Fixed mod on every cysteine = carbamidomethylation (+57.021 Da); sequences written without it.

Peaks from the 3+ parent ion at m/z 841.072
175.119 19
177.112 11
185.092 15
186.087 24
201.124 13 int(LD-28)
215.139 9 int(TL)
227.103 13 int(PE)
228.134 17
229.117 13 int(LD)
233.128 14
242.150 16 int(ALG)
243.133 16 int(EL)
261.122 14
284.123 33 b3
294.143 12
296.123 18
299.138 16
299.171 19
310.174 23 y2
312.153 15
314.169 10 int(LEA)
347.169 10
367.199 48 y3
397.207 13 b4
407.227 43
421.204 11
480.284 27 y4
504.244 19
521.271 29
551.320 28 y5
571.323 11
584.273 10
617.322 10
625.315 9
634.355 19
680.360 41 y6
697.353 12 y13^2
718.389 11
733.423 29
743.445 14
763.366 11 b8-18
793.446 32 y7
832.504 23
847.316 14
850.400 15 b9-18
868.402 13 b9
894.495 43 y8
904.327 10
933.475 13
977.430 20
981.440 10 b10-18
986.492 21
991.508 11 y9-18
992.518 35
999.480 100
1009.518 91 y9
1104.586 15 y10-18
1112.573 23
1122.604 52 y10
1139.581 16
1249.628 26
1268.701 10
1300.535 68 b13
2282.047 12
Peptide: GPELGPETSMEGDVLDTLEALGYK
Reliability: 99%
Could also be: none in contention
Mods: none
Formula: C109H173N25O41S
Monoisotopic mass: 2520.1942 Da
Bonds covered: 14 of 23
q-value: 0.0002
Stretches of unproven order: G1-E3, G5-S9, M10-E11, G12-D13, Y23-K24

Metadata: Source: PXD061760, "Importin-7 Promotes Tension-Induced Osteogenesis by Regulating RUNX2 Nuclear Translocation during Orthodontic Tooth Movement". Organism of origin: Rattus norvegicus. Conditions of this sample: material: bone marrow mesenchymal stem cells (lysate); pull-down: anti-IPO7 antibody; extract: immunoprecipitate. The proteins were cleaved with trypsin. The spectra were recorded on Q Exactive. Fragment peaks have been charge-reduced to 1+ wherever their charge could be determined.